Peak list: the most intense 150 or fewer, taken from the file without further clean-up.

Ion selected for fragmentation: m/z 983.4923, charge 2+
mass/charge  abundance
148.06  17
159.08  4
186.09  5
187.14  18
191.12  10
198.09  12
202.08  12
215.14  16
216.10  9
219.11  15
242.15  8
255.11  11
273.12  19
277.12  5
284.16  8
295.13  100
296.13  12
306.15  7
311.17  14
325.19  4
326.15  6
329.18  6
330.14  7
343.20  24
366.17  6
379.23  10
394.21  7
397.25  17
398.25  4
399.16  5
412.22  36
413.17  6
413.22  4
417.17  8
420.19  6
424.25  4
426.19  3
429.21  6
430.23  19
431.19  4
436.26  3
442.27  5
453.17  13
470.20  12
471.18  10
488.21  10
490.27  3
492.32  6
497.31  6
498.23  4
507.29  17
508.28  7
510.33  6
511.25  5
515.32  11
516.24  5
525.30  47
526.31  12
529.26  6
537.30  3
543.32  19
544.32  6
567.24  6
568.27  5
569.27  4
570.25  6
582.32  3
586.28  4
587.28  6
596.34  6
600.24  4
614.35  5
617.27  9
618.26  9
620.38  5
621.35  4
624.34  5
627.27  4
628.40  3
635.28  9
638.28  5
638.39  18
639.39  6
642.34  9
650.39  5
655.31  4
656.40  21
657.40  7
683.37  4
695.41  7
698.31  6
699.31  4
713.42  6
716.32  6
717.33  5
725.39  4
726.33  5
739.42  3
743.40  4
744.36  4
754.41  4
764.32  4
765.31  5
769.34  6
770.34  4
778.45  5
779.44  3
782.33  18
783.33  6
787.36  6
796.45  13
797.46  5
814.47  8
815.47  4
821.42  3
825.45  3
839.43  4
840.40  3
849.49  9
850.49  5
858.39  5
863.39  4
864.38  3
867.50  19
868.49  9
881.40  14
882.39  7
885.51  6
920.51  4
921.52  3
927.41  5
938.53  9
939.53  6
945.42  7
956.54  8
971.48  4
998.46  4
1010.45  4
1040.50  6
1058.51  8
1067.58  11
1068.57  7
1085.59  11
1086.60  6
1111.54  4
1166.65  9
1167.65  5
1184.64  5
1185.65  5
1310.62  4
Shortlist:
1. TLQSILGTAAEVGSANSAFE [99%]
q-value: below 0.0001; Organism: Paracoccus denitrificans; Neutral mass: 1964.970 Da; Residues whose order the peaks leave open: T1-L2, G13-S14, N16-S17
Explained peaks:
148.06 → y1
295.13 → y2
366.17 → y3
567.24 → y5
638.28 → y6
782.33 → y8
881.40 → y9
1010.45 → y10
215.14 → b2
343.20 → b3
430.23 → b4
543.32 → b5
656.40 → b6
713.42 → b7
814.47 → b8
885.51 → b9
956.54 → b10
1085.59 → b11
1184.64 → b12
277.12 → y2-H2O
764.32 → y8-H2O
765.31 → y8-NH3
863.39 → y9-H2O
864.38 → y9-NH3
325.19 → b3-H2O
412.22 → b4-H2O
525.30 → b5-H2O
638.39 → b6-H2O
695.41 → b7-H2O
796.45 → b8-H2O
867.50 → b9-H2O
938.53 → b10-H2O
1067.58 → b11-H2O
1068.57 → b11-NH3
1166.65 → b12-H2O
187.14 → a2
515.32 → a5
628.40 → a6
159.08 → internal-GT
186.09 → internal-AN
191.12 → internal-AF-CO
198.09 → internal-QS-H2O
202.08 → internal-NS
216.10 → internal-QS
219.11 → internal-AF
242.15 → internal-LQ
255.11 → internal-SAN-H2O
273.12 → internal-SAN
306.15 → internal-SAF
311.17 → internal-LQS-H2O
329.18 → internal-LQS
330.14 → internal-GSAN
420.19 → internal-NSAF
442.27 → internal-LQSI
296.13 → y2 isotope
413.22 → b4-H2O isotope
526.31 → b5-H2O isotope
544.32 → b5 isotope
639.39 → b6-H2O isotope
657.40 → b6 isotope
783.33 → y8 isotope
797.46 → b8-H2O isotope
815.47 → b8 isotope
882.39 → y9 isotope
939.53 → b10-H2O isotope
1086.60 → b11 isotope
1167.65 → b12-H2O isotope
1185.65 → b12 isotope

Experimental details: The sample was sourced from Paracoccus denitrificans SD1. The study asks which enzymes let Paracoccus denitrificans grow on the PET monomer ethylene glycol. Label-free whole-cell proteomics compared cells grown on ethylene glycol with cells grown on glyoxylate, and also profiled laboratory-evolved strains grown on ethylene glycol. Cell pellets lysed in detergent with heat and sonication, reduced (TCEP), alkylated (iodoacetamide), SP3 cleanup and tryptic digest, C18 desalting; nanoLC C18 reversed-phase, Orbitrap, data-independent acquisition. Sample details: material: cells. The enzyme used for digestion was trypsin. These are HCD spectra acquired on Orbitrap Exploris 480.